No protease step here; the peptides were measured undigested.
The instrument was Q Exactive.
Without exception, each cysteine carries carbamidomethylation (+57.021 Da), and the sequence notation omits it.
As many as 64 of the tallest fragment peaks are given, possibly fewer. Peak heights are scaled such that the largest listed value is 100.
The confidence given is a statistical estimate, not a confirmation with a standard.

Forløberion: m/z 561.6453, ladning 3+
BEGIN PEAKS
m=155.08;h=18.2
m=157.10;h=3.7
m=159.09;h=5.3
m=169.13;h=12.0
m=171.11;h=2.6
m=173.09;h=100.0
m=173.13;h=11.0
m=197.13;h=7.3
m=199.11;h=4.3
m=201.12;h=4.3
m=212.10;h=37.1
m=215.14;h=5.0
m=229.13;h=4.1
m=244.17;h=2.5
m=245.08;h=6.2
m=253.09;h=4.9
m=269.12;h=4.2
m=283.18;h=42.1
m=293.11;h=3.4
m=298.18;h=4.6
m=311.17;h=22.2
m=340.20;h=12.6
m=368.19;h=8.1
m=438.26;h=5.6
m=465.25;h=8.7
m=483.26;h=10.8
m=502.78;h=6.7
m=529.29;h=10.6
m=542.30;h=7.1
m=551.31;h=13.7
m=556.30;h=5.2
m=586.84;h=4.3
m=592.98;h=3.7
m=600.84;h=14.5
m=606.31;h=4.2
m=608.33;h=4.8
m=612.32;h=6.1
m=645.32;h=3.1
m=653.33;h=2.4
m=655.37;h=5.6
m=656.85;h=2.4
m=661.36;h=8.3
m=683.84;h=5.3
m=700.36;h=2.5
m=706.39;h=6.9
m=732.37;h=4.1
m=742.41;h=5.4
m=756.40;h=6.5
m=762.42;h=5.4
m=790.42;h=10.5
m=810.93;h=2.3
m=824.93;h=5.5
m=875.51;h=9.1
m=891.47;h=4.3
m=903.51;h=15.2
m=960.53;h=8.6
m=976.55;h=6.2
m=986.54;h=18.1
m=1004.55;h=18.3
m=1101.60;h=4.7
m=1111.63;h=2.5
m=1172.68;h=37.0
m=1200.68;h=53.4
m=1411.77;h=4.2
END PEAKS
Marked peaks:
  173.09 y2
  483.26 y6
  790.42 b7
  903.51 b8
  1004.55 b9
  502.78 b9^2+
  1101.60 b10
  551.31 b10^2+
  1200.68 b11
  600.84 b11^2+
  1411.77 b14
  706.39 b14^2+
  155.08 y2-H2O
  762.42 y9-H2O
  311.17 b3-H2O
  986.54 b9-H2O
  542.30 b10-H2O^2+
  875.51 a8
  976.55 a9
  1172.68 a11
  157.10 GV internal
  169.13 PV-CO internal
  171.11 TP-CO internal
  197.13 PV internal
  199.11 TP internal
  212.10 PGG internal
  215.14 IT internal
  298.18 TPV internal
  368.19 PGGVG internal
Peptide call: AKERASFITPVPGGVGP - 0.99
Mods: none; Calculated monoisotopic mass: 1681.9152 Da; Share of listed intensity explained: 68%; Precursor neutral mass: 1681.914 Da; Order not fixed by the main ion series: A1-F7, P12-G14, G16-P17